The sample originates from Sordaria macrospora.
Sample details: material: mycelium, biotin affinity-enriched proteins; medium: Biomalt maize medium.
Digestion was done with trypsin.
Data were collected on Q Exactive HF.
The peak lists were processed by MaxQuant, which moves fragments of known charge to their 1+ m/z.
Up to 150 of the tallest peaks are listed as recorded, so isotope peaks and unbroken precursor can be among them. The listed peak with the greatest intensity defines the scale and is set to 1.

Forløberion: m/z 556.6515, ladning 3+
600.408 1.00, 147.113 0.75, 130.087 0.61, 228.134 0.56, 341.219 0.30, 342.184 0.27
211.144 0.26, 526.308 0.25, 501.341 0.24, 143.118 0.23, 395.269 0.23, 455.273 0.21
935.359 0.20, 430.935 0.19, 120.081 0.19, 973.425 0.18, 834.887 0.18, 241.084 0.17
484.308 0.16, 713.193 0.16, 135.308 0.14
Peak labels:
m/z 130.09: y1-NH3
m/z 147.11: y1
m/z 211.14: int PL
m/z 228.13: int VQ
m/z 341.22: int IVQ
m/z 342.18: b3
m/z 455.27: b4
m/z 484.31: y4-NH3
m/z 501.34: y4
m/z 526.31: b5
m/z 600.41: y5
Top hit: MPLIAQEDGIVQLIK
Posterior probability: 90%
Formula: C75H130N18O22S | Calculated mass: 1666.9328 Da | Precursor error: -0.1 ppm | Matched intensity: 71% | Cleavages seen: 6 of 14 | Protein: Biotin carboxylase (SMACR_09567, A0A8S8ZG96) | Location: 730-744 | Stretches of unproven order: M1-L3, Q6-I10, Q12-I14